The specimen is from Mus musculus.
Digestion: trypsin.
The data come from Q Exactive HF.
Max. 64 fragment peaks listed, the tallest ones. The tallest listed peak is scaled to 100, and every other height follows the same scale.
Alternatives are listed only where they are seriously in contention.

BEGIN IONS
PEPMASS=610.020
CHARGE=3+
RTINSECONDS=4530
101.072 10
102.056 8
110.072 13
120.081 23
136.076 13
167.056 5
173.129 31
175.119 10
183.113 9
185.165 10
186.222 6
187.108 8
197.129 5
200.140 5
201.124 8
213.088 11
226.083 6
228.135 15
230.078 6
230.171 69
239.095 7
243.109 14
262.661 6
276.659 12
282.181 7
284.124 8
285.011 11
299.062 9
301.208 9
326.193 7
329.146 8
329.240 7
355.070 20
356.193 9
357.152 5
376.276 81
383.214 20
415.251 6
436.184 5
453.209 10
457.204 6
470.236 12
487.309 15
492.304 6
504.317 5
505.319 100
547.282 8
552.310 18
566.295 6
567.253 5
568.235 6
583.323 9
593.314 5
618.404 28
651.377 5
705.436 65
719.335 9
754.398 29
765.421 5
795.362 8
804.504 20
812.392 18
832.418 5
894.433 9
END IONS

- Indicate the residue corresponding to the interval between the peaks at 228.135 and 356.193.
  That is a gap of 128.058, so it matches glutamine (Q) (residue mass 128.059).

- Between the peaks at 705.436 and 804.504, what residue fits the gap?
  The separation is 99.068, consistent with valine (V) at residue mass 99.068.

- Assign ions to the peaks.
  [(101.072, "Imm-Q"), (102.056, "Imm-E"), (173.129, "internal-SL-CO"), (183.113, "internal-SL-H2O"), (187.108, "internal-VS"), (200.140, "a(2)"), (201.124, "internal-SL"), (228.135, "b(2)"), (230.078, "internal-ND"), (230.171, "tag ion"), (243.109, "internal-NQ"), (329.146, "internal-NDV"), (356.193, "b(3)"), (357.152, "internal-NQN"), (376.276, "y(1)"), (453.209, "b(4)-NH3"), (457.204, "internal-NLND"), (470.236, "b(4)"), (487.309, "y(2)-H2O"), (505.319, "y(2)"), (566.295, "b(5)-NH3"), (583.323, "b(5)"), (618.404, "y(3)"), (705.436, "y(4)"), (795.362, "b(7)-NH3"), (804.504, "y(5)"), (812.392, "b(7)"), (894.433, "b(8)-NH3")]

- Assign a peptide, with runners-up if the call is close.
  LNQNLNDVLVSLEK(tmt)
Estimated probability: 99%

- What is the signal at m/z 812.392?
  m/z: 812.392 | Ion: b(7) | Description: the first 7 residues (LNQNLND), charge 1+

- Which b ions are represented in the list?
  b2, b3, b4, b5 and b7.